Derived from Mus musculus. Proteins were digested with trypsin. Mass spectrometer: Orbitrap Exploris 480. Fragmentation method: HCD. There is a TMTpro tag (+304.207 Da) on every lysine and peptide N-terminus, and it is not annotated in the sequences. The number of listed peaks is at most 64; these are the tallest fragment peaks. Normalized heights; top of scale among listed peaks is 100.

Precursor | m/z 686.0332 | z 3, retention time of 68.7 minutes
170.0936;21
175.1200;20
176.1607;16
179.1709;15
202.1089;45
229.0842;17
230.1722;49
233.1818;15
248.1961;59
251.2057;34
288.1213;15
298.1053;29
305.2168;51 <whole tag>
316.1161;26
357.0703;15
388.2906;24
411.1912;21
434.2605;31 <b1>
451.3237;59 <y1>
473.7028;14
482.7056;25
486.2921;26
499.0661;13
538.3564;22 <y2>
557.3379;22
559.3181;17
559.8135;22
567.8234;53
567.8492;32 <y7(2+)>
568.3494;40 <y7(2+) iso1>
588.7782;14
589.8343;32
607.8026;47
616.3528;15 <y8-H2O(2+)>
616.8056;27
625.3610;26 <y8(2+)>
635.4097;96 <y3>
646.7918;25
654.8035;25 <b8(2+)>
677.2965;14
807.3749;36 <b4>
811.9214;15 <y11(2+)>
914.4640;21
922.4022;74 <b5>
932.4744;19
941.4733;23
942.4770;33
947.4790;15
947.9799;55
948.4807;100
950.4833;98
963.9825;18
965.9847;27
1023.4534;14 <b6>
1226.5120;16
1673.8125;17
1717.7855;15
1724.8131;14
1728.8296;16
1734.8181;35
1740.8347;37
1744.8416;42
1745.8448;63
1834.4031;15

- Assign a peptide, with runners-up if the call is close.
  EEEDDTERLPSK (confidence 99%)

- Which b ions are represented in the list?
  b1, b4, b5, b6 and b8.

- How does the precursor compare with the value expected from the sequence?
  The theoretical m/z is 686.0279, which gives an error of +7.8 ppm.